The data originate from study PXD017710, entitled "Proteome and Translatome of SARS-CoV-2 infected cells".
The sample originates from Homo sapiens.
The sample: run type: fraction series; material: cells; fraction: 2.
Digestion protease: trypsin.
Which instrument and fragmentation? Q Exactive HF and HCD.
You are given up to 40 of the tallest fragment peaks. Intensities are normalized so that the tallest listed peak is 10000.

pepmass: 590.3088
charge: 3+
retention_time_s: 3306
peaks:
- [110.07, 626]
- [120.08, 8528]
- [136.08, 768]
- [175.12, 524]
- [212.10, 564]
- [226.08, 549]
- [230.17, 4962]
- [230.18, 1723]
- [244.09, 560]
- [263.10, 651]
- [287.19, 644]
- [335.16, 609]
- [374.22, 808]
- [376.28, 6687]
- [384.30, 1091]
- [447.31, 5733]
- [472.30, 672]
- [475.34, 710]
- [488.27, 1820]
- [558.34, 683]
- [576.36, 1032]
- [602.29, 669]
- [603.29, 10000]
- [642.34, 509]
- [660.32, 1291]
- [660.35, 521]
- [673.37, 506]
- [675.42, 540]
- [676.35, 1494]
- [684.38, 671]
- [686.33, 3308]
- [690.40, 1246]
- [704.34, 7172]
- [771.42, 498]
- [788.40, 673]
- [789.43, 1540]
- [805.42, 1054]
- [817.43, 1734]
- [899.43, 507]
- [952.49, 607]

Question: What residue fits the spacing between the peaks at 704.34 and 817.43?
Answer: That is a gap of 113.09, so it matches leucine or isoleucine (L/I) (residue mass 113.08).

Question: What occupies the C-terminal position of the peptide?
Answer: K, lysine.

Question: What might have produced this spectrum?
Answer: (+229.16)-GSNDTIFDNEAK(+229.16)
Confidence: 0.99

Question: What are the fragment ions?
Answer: 376.28: y1+ +K(+229.16); 447.31: y2+ +A; 576.36: y3+ +E; 690.40: y4+ +N; 805.42: y5+ +D; 952.49: y6+ +F; 287.19: b1+ +(+229.16)-G; 374.22: b2+ +S; 488.27: b3+ +N; 603.29: b4+ +D; 704.34: b5+ +T; 817.43: b6+ +I; 558.34: y3-H2O+; 673.37: y4-NH3+; 788.40: y5-NH3+; 686.33: b5-H2O+; 676.35: a5+; 789.43: a6+; 226.08: internal NE-H2O; 244.09: internal NE; 263.10: internal FD; 120.08: imm(F); 230.17: whole tag